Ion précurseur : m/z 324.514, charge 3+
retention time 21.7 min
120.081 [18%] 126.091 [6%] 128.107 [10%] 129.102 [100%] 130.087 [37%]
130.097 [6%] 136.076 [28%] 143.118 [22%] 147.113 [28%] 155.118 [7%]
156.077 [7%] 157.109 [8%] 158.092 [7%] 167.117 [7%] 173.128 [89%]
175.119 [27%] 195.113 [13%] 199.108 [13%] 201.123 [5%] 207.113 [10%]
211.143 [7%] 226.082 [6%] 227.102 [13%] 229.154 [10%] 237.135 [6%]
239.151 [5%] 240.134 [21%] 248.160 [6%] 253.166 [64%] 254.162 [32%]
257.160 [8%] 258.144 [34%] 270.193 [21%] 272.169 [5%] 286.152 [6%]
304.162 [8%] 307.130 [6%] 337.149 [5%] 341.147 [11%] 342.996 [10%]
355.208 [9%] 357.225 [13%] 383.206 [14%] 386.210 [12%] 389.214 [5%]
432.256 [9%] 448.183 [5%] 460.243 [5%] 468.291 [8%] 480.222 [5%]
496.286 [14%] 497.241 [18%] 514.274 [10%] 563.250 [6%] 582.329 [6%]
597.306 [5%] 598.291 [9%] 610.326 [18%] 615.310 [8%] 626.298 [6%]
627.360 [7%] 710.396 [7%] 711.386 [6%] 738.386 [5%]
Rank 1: SLRPENQK
How sure: highly likely
Modifications: none
Elemental formula: C40H70N14O14
Stretches of unproven order: S1-L2, P4-E5, N6-Q7
Fragment annotation:
y1-H2O 129.10
a2 173.13
y1-NH3 130.09
y2-NH3 258.14
y1 147.11
internal RPE 383.21
internal LRPE 496.29
b3 357.23
y3²⁺ 195.11
y6²⁺ 386.21
internal PEN 341.15
y2-H2O 257.16
y5 615.31
b2 201.12
y3 389.21

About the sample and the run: Conditions of this sample: material: conidial surface peptides (trypsin shaving); medium: potato dextrose agar. Digest: trypsin. Acquisition was done on Q Exactive HF.